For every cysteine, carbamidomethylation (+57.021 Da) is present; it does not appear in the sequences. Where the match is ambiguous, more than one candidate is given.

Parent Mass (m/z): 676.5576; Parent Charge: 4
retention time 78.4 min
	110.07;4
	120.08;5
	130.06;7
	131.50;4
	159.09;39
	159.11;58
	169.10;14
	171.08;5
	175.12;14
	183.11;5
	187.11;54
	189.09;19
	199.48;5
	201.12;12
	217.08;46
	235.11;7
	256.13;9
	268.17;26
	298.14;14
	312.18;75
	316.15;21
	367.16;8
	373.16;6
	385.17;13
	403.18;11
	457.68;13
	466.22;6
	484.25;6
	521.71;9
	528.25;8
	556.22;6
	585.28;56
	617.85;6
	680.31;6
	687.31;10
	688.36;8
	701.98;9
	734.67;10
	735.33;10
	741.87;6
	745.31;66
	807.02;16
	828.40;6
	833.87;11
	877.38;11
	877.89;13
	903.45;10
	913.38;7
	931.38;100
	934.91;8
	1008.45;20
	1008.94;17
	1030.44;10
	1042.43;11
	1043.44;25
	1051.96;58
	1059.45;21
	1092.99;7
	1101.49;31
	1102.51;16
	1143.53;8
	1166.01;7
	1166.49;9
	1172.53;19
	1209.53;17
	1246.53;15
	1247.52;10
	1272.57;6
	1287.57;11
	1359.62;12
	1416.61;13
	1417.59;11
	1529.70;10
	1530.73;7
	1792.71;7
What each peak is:
931.38	y7
312.18	y2
745.31	y6
159.11	a2
1051.96	y17 2+
585.28	y5
187.11	b2
217.08	internal-SE
159.09	imm W
1101.49	y18 2+
268.17	b3-H2O
1043.44	y17-NH3 2+
316.15	internal-VSE
1059.45	y8
1008.45	y16 2+
1172.53	y9
189.09	internal-SE-CO
1209.53	y20 2+
169.10	b2-H2O
298.14	internal-VSE-H2O
175.12	y1
877.89	y14 2+ M+1
457.68	y7-NH3 2+
1416.61	y11
1287.57	y10
877.38	y14 2+
403.18	internal-SVSE
1042.43	y8-NH3
833.87	y13 2+
734.67	y18 3+
1529.70	y12
521.71	y8-NH3 2+
688.36	b7
934.91	y15 2+
528.25	y4
1092.99	y18-NH3 2+
235.11	internal-SF
913.38	y7-H2O
1166.01	y19 2+
373.16	y6 2+
484.25	b5-H2O
120.08	imm F
110.07	imm H
Sequence: VSVSEVSFDSHIEDIQWCGTDHR
How sure: confident
Competing matches: none in contention
Modifications: only the fixed ones
Molecular formula: C115H171N33O41S
Mass error: -0.7 ppm
Intensity explained: 77%
Bond coverage: 20 of 22
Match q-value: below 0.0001
Protein: Sortilin, putative (TGME49_290160, S8F3E1)
Residues: 131-153
Organism: Toxoplasma gondii
Neutral mass: 2702.201 Da
Residues whose order the peaks leave open: V1-S2, T20-D21

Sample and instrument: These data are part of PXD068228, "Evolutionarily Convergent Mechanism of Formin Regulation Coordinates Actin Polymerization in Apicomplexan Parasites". organism=Toxoplasma gondii ME49. Sample details: strain: ME49; extract: in-gel tryptic digest. Protein cleavage by trypsin. Spectra from Orbitrap Eclipse.